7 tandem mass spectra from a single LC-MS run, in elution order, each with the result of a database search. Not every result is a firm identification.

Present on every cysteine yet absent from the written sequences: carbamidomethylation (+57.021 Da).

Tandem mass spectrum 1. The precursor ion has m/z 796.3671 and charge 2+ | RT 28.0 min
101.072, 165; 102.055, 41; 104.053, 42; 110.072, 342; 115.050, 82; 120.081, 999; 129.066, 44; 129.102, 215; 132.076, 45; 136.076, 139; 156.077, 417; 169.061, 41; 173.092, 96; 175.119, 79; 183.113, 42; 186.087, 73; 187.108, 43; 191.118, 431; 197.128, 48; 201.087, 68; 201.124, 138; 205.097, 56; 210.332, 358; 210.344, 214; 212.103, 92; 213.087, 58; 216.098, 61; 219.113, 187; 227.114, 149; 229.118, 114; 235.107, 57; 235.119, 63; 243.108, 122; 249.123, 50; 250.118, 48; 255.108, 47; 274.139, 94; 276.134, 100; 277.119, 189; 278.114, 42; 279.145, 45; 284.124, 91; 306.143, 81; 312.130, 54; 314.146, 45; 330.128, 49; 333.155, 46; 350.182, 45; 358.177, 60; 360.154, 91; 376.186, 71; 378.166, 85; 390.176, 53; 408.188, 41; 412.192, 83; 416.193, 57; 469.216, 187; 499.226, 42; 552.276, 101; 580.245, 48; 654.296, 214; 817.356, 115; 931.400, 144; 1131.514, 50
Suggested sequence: AFGGQSINYGQGGQAH
Probability correct: 0.99
Could also be: none close
Molecular formula: C68H98N22O23
Bond coverage: 11 of 15
Matched peaks:
120.081 → imm. F
191.118 → a2
156.077 → y1
110.072 → imm. H
654.296 → y7
219.113 → b2
469.216 → y5
101.072 → imm. Q
227.114 → y2
931.400 → y9
136.076 → imm. Y
201.124 → internal SI
243.108 → internal GGQ
817.356 → y8
276.134 → b3
412.192 → y4
115.050 → internal GG
186.087 → internal GQ
216.098 → internal QS
205.097 → internal FG
390.176 → internal FGGQ
1131.514 → y11
580.245 → y6-NH3
250.118 → internal NY-CO
333.155 → b4
314.146 → internal GGQA
183.113 → internal SI-H2O
278.114 → internal NY

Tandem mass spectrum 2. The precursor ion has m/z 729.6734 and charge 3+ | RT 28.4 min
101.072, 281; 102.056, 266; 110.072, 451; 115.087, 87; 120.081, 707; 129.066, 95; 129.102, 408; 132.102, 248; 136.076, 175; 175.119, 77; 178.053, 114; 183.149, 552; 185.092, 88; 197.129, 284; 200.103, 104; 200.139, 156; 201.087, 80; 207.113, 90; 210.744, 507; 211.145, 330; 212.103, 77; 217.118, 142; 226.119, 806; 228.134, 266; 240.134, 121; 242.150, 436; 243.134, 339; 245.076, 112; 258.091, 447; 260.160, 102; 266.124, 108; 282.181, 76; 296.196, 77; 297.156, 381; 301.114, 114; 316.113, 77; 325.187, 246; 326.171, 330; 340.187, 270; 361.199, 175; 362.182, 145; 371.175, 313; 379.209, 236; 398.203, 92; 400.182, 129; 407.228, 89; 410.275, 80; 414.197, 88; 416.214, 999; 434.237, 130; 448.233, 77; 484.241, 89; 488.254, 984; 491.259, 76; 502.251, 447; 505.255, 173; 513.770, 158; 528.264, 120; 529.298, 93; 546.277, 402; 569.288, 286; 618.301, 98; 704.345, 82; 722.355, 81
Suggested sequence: QLHQGASFAEDESGRNEAQI
Probability correct: 0.75
Could also be: something else (0.25)
Matched peaks:
120.081 → imm. F
110.072 → imm. H
242.150 → b2
546.277 → b5-H2O
243.134 → y2-NH3
101.072 → a1
102.056 → imm. E
132.102 → y1
379.209 → b3
361.199 → b3-H2O
362.182 → b3-NH3
260.160 → y2
618.301 → b6-NH3
704.345 → b7-H2O
722.355 → b7
316.113 → internal AED

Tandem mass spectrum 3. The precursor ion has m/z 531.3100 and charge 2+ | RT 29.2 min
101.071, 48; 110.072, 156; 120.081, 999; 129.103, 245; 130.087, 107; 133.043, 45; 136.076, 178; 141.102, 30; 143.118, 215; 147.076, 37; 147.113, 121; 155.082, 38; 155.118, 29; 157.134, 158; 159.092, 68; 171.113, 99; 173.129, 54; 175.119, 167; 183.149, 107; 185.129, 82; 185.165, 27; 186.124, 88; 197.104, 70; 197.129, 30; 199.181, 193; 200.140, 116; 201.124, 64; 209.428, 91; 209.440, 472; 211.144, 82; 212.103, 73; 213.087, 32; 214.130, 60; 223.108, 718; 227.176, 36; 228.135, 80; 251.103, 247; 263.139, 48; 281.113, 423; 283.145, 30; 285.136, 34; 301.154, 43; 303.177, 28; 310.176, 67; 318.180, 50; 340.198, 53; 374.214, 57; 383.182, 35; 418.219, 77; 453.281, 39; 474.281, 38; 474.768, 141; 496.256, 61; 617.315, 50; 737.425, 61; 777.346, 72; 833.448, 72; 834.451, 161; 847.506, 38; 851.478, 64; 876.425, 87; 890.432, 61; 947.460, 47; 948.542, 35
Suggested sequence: LPNKIWYK
Probability correct: 0.95
Could also be: none close
Molecular formula: C53H80N12O11
Bond coverage: 6 of 7
Matched peaks:
129.103 → y1-H2O
136.076 → imm. Y
834.451 → y6-NH3
474.768 → y7 2+
147.113 → y1
183.149 → a2
130.087 → y1-NH3
211.144 → b2
159.092 → imm. W
310.176 → y2
851.478 → y6
496.256 → y3
453.281 → b4

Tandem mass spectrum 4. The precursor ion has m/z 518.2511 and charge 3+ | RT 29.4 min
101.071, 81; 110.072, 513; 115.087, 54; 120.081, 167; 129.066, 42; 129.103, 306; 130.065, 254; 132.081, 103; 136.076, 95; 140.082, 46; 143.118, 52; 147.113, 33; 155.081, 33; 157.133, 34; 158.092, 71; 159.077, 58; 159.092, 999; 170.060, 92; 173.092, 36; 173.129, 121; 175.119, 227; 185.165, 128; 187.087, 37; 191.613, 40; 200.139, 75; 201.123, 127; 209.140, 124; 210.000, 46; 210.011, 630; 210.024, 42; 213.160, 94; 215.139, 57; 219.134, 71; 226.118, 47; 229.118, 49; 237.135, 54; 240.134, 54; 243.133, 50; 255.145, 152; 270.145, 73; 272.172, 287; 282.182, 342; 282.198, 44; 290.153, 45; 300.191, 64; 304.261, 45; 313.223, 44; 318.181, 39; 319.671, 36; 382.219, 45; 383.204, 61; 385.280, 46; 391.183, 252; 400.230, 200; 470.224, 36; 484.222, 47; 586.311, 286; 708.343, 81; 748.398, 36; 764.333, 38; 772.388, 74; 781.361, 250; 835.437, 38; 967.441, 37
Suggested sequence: HVRGESDWWQPR
Probability correct: 0.99
Could also be: none close
Molecular formula: C69H97N23O19
Bond coverage: 8 of 11
Matched peaks:
159.092 → imm. W
110.072 → imm. H
272.172 → y2
586.311 → y4
391.183 → b7 2+
781.361 → b7
175.119 → y1
400.230 → y3
255.145 → y2-NH3
209.140 → a2
101.071 → imm. Q
708.343 → y11 2+
772.388 → y5
158.092 → y1-NH3
383.204 → y3-NH3
237.135 → b2
484.222 → b8 2+
226.118 → internal QP
382.219 → y3-H2O
290.153 → b5 2+
764.333 → b7-NH3
967.441 → b8

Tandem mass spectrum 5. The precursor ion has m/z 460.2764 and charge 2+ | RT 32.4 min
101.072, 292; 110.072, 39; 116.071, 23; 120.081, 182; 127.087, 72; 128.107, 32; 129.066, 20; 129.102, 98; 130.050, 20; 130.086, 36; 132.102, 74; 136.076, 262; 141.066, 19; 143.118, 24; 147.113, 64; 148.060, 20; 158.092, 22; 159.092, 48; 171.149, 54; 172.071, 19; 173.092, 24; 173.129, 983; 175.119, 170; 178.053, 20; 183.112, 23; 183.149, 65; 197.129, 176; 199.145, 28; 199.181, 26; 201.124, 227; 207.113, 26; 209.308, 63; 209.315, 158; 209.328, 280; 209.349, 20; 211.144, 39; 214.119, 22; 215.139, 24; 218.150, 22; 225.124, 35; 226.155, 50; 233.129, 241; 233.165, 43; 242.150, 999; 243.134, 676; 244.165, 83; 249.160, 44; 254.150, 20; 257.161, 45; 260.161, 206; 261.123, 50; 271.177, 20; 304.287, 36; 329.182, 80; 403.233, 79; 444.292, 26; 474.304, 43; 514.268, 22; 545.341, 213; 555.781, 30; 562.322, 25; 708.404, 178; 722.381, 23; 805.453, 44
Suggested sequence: IPYASIVR at M+1
Probability correct: 0.90
Could also be: none close
Molecular formula: C43H71N11O11
Bond coverage: 5 of 7
Matched peaks:
136.076 → imm. Y
545.341 → y5
708.404 → y6
175.119 → y1
403.233 → y7 2+
183.149 → a2
257.161 → y2-NH3
805.453 → y7
474.304 → y4
211.144 → b2
158.092 → y1-NH3
514.268 → b5-H2O

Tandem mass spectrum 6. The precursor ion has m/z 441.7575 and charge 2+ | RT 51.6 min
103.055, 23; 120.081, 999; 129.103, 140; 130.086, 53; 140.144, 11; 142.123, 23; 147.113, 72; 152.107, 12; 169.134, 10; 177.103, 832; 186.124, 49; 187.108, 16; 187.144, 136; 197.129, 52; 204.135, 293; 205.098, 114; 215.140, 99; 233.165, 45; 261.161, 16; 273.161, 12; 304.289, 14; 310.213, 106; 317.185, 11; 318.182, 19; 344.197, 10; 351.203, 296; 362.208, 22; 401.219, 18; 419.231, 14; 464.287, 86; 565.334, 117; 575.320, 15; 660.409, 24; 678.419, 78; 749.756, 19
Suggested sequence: GFLTLFGK
Probability correct: 0.99
Could also be: none close
Molecular formula: C44H67N9O10
Bond coverage: 6 of 7
Matched peaks:
120.081 → imm. F
177.103 → a2
351.203 → y3
204.135 → y2
129.103 → y1-H2O
187.144 → internal LT-CO
565.334 → y5
205.098 → b2
215.140 → internal LT
464.287 → y4
678.419 → y6
147.113 → y1
130.086 → y1-NH3
197.129 → internal LT-H2O
186.124 → y2-H2O
233.165 → internal FL-CO
660.409 → y6-H2O
362.208 → internal FLT
318.182 → b3
401.219 → b4-H2O
187.108 → y2-NH3
261.161 → internal FL
419.231 → b4
344.197 → internal FLT-H2O

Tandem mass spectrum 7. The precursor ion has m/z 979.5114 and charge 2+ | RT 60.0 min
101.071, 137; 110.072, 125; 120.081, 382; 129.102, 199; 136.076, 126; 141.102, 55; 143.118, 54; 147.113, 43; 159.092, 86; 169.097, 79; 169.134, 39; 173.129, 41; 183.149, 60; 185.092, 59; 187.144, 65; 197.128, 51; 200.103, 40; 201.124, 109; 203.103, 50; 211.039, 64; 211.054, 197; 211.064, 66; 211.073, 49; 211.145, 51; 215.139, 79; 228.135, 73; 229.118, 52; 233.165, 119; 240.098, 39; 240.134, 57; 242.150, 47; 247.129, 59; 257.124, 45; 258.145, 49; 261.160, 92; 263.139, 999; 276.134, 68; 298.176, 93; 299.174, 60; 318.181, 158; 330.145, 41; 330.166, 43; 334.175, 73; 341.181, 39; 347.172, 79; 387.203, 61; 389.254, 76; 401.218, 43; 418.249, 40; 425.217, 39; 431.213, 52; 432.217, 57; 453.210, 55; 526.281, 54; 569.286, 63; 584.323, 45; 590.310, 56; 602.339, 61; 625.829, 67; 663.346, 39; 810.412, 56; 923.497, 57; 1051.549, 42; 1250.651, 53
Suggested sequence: ISDHPLFIQQAVQFAPF
Probability correct: 0.99
Could also be: none close
Molecular formula: C94H136N22O24
Bond coverage: 10 of 16
Matched peaks:
263.139 → y2
120.081 → imm. F
101.071 → imm. Q
110.072 → imm. H
201.124 → b2
347.172 → internal QFA
334.175 → y3
625.829 → b11 2+
923.497 → b8
590.310 → b10 2+
810.412 → b7
453.210 → b4
526.281 → b9 2+
1250.651 → b11
1051.549 → b9
173.129 → a2
425.217 → a4
663.346 → b6

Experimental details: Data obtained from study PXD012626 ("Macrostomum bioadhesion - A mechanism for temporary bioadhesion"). The sample was sourced from Macrostomum lignano. The sample: strain: DV1. The sample was digested using trypsin. The instrument in this experiment was Q Exactive; ions were fragmented by HCD.